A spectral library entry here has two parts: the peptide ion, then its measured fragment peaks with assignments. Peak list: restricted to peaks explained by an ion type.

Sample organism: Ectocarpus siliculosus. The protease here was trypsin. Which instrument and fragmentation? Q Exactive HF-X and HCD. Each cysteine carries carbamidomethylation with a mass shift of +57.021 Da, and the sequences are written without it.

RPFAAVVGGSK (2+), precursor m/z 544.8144
84.081 4417 = immonium K-NH3
112.087 1441 = immonium R-NH3
120.081 1417 = immonium F
129.102 9874 = y(1)-H2O+
130.086 5213 = y(1)-NH3+
147.113 9999 = y(1)+
216.134 1519 = y(2)-H2O+
234.145 5213 = y(2)+
291.167 2993 = y(3)+
348.188 7588 = y(4)+
447.260 2624 = y(5)+
466.764 987 = y(10)++
535.808 4764 = precursor-H2O++
536.304 6036 = precursor-NH3++
614.379 1839 = a(6)+
642.375 6125 = b(6)+
741.442 3885 = b(7)+
798.465 2457 = b(8)+
855.484 4644 = b(9)+
914.517 3018 = y(10)-H2O+
942.508 3541 = b(10)+
ID confidence: near certain, 99%

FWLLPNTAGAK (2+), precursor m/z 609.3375
84.082 1177 = immonium K-NH3
86.097 7177 = immonium L/I
120.081 9999 = immonium F
129.103 2008 = y(1)-H2O+
147.113 1357 = y(1)+
159.092 2776 = immonium W
272.177 853 = int(WL-CO)
275.171 780 = y(3)+
300.171 682 = int(WL)
306.160 5776 = a(2)+
334.155 9633 = b(2)+
447.242 2448 = b(3)+
658.352 9149 = y(7)+
771.439 3435 = y(8)+
884.521 4201 = y(9)+
ID confidence: near certain, 99%

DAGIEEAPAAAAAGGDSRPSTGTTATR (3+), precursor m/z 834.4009
175.119 340 = y(1)+
187.071 788 = b(2)+
244.093 2856 = b(3)+
259.093 256 = int(EE)
311.171 273 = int(APAA)
329.182 1144 = a(4)+
330.130 295 = int(EEA)
357.177 785 = b(4)+
486.219 388 = b(5)+
567.796 854 = y(11)++
615.262 344 = b(6)+
668.288 200 = b(7)-H2O+
686.299 551 = b(7)+
717.850 297 = y(15)++
753.364 566 = y(16)++
788.888 749 = y(17)++
824.407 518 = y(18)++
859.925 344 = y(19)++
891.449 259 = y(9)+
908.451 9999 = y(20)++
943.970 2851 = y(21)++
999.490 204 = y(22)-H2O++
1008.492 2573 = y(22)++
1064.010 460 = y(23)-H2O++
1073.012 4580 = y(23)++
1134.587 529 = y(11)+
1158.060 214 = y(25)++
ID confidence: near certain, 99%

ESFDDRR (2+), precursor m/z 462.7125
84.045 956 = immonium E-H2O
102.056 2362 = a(1)+
112.088 2305 = immonium R-NH3
120.081 5411 = immonium F
175.119 6040 = y(1)+
189.087 1282 = a(2)+
199.072 1296 = b(2)-H2O+
217.082 1170 = b(2)+
331.221 2468 = y(2)+
346.164 1225 = y(5)-NH3++
354.675 1241 = y(5)++
398.192 4183 = y(6)++
429.222 1131 = y(3)-NH3+
453.707 9999 = precursor-H2O++
544.247 1848 = y(4)-NH3+
ID confidence: very likely, 95%

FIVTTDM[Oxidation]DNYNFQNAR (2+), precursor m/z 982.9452
175.120 1979 = y(1)+
201.123 1373 = int(VT)
233.165 9408 = a(2)+
246.156 1450 = y(2)+
261.160 9999 = b(2)+
360.202 2744 = y(3)+
488.258 2732 = y(4)+
635.326 2566 = y(5)+
749.369 3620 = y(6)+
912.434 2306 = y(7)+
1026.477 2323 = y(8)+
1141.501 1893 = y(9)+
1224.537 1033 = y(10)-CH4SO+
1288.539 1209 = y(10)+
1339.570 1600 = y(11)-CH4SO+
1403.563 1566 = y(11)+
1440.613 1731 = y(12)-CH4SO+
1504.615 1669 = y(12)+
1541.663 1874 = y(13)-CH4SO+
ID confidence: near certain, 99%